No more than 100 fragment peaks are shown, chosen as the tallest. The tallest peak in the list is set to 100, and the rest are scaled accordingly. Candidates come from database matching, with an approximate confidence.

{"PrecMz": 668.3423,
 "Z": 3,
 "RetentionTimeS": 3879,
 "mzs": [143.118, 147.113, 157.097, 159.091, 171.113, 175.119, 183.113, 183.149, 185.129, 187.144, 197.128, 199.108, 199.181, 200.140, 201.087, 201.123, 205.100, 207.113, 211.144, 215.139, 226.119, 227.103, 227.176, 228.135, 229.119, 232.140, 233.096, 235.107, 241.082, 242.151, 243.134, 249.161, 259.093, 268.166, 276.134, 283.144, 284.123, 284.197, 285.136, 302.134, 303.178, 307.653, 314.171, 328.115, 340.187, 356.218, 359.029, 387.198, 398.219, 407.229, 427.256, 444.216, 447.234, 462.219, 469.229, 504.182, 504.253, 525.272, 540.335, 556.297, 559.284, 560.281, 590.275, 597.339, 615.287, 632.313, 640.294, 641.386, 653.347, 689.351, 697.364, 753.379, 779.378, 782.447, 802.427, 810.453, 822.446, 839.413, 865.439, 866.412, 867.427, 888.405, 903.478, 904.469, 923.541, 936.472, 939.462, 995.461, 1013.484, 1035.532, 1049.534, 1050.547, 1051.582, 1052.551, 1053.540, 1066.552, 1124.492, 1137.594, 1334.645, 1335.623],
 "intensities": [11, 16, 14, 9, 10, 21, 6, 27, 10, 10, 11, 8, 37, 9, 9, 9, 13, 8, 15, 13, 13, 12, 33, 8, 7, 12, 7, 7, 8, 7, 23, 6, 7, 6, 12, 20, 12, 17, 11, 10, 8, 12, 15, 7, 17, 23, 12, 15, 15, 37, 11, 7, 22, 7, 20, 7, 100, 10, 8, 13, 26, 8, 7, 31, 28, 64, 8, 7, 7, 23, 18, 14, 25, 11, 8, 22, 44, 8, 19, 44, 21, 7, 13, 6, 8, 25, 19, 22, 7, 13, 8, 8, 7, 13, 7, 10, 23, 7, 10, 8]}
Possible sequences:
1) ILELAEPIEESFQGGSAGR, near certain, 99%
Modifications: none
Formula: C87H139N23O31
Calculated mass: 2002.0007 Da
Explained intensity: 38%
Bonds covered: 14 of 18
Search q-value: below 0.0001
Observed mass: 2002.005 Da
Stretches of unproven order: L4-A5, P7-I8, G15-S16
Fragment assignments: {"175.119": "y1", "199.181": "a2", "227.176": "b2", "232.140": "y2", "303.178": "y3", "307.653": "y7-H2O^2", "314.171": "int(ELA)", "340.187": "int(EPI)", "356.218": "b3", "427.256": "int(LELA)", "447.234": "y5", "469.229": "int(EPIE)", "504.253": "y6", "540.335": "b5", "615.287": "y7-NH3", "632.313": "y7", "779.378": "y8", "866.412": "y9", "936.472": "y18-H2O^2", "995.461": "y10", "1124.492": "y11", "1137.594": "b10", "1334.645": "y13"}
Another precursor seems to contribute: FHLIADLLQQPQPLPDR (3+), giving b2 285.136, y3 387.198, b3 398.219, y5 597.339, b6 697.364, b7 810.453, y7 822.446, b8 923.541

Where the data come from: Enzyme: trypsin. The spectra were recorded with HCD fragmentation.